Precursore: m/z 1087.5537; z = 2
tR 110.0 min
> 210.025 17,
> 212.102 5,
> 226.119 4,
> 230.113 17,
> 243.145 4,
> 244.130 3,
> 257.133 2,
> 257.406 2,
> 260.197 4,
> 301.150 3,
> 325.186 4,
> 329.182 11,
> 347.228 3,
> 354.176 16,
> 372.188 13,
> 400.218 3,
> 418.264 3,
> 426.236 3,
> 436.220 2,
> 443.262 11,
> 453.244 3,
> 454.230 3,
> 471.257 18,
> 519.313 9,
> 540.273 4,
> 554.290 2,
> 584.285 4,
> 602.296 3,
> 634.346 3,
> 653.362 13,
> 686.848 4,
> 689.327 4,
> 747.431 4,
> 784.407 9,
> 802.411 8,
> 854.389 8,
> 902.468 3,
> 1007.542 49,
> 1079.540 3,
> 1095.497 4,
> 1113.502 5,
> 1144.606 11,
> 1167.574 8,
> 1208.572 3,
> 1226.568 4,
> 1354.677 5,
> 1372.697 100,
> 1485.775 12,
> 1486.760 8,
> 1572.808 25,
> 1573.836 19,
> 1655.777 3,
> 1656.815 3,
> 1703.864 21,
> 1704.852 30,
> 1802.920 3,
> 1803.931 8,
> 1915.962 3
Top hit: AATQVMSLPMHPYLDTASIK
Match confidence: secure, 99%
Modifications: none
Chemical formula: C96H156N24O29S2
Error: +0.8 ppm
Bond coverage: 14 of 19
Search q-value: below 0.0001
Protein match: UDP-2-acetamido-2-deoxy-3-oxo-D-glucuronate aminotransferase (wbpE, Q9HZ76)
Observed mass: 2173.093 Da
Labelled peaks: 1372.697 -> y12; 1007.542 -> y9; 1572.808 -> y14; 1703.864 -> y15; 471.257 -> b5; 230.113 -> int. TQ; 354.176 -> b4-H2O; 372.188 -> b4; 1485.775 -> y13; 443.262 -> a5; 1144.606 -> y10; 329.182 -> int. TQV; 519.313 -> y5; 784.407 -> b8-H2O; 802.411 -> b8; 1167.574 -> b11; 212.102 -> int. TQ-H2O; 1354.677 -> y12-H2O; 689.327 -> b7; 584.285 -> b11²⁺; 260.197 -> y2; 747.431 -> y7; 226.119 -> b3-H2O; 686.848 -> y12²⁺; 1802.920 -> y16; 1655.777 -> b15; 453.244 -> b5-H2O; 347.228 -> y3; 400.218 -> int. ATQV; 301.150 -> int. ATQ; 602.296 -> b6; 244.130 -> b3; 634.346 -> y6; 454.230 -> b5-NH3; 418.264 -> y4

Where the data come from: The sample originates from Pseudomonas aeruginosa PAO1. enzyme=trypsin. The mass spectrometer used for acquisition was Q Exactive.